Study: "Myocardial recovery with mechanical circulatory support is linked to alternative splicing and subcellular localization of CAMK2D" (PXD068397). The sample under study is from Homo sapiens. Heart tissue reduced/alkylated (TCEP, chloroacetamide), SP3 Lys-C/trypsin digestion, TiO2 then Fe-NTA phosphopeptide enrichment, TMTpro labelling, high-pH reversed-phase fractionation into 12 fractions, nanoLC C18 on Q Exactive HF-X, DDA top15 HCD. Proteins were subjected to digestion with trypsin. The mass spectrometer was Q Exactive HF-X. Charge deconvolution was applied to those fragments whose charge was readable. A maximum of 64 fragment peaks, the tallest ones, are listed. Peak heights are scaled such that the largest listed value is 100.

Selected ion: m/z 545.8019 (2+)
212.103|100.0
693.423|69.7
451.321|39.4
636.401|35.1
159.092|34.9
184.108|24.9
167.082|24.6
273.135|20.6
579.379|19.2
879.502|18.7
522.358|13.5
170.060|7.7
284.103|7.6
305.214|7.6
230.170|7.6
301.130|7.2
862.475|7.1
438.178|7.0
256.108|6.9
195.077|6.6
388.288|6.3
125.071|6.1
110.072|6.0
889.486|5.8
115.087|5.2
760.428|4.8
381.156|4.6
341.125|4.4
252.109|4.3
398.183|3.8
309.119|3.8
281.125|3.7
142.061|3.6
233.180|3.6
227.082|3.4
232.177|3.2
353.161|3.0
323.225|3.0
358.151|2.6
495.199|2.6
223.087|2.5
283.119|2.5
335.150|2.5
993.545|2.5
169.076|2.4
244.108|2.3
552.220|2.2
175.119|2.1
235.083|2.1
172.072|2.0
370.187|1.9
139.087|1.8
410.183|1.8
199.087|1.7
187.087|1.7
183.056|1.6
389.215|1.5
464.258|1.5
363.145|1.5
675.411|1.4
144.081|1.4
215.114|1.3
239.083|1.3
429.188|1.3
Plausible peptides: {"PNWGGGAK[+304.2071]": 0.99}
Modifications: a TMTpro tag on K8; Formula: C43[13C]7H76N12[15N]2O13; Calculated monoisotopic mass: 1089.5892 Da; Error: +0.1 ppm; Explained intensity: 73%; From protein: Cysteine and glycine-rich protein 3 (CSRP3, P50461); Organism: Homo sapiens; Observed mass: 1089.589 Da
Peak assignments: 451.321 -> y1 +K[+304.2071], 522.358 -> y2 +A, 579.379 -> y3 +G, 636.401 -> y4 +G, 693.423 -> y5 +G, 879.502 -> y6 +W, 993.545 -> y7 +N, 212.103 -> b2 +PN, 398.183 -> b3 +W, 862.475 -> y6-NH3, 195.077 -> b2-NH3, 381.156 -> b3-NH3, 438.178 -> b4-NH3, 495.199 -> b5-NH3, 552.220 -> b6-NH3, 184.108 -> a2, 370.187 -> a3, 172.072 -> GGG internal, 244.108 -> WG internal, 273.135 -> NW-CO internal, 301.130 -> NW internal, 358.151 -> NWG internal, 159.092 -> imm(W), 305.214 -> cleaved tag